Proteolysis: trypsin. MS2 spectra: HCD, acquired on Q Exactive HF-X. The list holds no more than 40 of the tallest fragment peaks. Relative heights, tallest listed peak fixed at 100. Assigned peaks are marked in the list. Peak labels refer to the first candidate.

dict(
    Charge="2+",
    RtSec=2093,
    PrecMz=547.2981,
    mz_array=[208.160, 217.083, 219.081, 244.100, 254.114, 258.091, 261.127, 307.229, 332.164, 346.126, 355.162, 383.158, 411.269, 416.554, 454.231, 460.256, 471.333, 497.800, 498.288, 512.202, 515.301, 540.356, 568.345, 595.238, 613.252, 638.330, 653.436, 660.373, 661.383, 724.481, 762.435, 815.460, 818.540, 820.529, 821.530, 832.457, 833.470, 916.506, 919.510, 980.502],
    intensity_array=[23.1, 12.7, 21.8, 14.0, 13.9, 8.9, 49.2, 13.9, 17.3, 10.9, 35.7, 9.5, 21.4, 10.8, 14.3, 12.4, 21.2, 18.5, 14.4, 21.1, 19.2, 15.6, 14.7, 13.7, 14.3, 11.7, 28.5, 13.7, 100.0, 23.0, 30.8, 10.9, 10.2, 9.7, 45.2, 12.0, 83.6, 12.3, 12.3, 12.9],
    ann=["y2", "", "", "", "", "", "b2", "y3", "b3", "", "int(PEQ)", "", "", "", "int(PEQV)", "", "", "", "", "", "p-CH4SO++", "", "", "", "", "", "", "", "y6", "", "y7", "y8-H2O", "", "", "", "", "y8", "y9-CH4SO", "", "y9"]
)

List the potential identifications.
  IM(+15.99)ATPEQVGK(+4.03) | 0.99

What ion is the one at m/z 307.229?
The signal at m/z 307.229 corresponds to y3, namely the last 3 residues (VGK), charge 1+.